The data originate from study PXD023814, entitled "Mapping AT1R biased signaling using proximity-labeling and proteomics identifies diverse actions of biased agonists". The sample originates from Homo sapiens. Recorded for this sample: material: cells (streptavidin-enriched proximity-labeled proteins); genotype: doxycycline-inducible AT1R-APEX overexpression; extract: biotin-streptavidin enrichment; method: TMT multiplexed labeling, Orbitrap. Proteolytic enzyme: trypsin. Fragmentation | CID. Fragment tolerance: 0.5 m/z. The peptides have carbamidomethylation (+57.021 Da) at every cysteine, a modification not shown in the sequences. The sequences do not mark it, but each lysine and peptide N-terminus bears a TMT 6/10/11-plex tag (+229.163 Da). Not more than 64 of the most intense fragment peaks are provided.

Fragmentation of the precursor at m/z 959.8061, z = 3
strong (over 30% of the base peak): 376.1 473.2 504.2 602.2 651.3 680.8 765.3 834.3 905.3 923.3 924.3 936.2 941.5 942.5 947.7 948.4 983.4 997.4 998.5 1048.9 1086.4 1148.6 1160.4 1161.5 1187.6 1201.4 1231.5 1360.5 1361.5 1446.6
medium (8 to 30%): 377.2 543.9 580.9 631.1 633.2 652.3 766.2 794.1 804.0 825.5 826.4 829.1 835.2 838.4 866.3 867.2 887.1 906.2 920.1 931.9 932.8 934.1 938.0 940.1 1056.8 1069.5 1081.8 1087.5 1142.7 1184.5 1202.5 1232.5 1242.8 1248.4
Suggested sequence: ETFNLYYAESDLDYGTNFQK selected as M+1
P(correct): 85%
Also possible: none of these 15%
Modified residues: only the fixed ones
Formula: C126[13C]8H192N26[15N]2O42
Monoisotopic mass: 2875.3958 Da
Share of listed intensity explained: 43%
Protein: Ephrin type-A receptor 2 (EPHA2, P29317)
Fragment matches: 376.1 (y1); 377.2 (y1 isotope); 504.2 (y2); 543.9 (y7++); 580.9 (b7++); 651.3 (y3); 652.3 (y3 isotope); 765.3 (y4); 766.2 (y4 isotope); 834.3 (b5); 835.2 (b5 isotope); 838.4 (b12++); 866.3 (y5); 867.2 (y5 isotope); 923.3 (y6); 924.3 (y6 isotope); 997.4 (b6); 1056.8 (b16++); 1069.5 (y7-NH3 or y16-H2O++); 1086.4 (y7); 1087.5 (y7 isotope); 1160.4 (b7); 1184.5 (y8-NH3); 1201.4 (y8); 1202.5 (y8 isotope); 1231.5 (b8); 1232.5 (b8 isotope); 1360.5 (b9)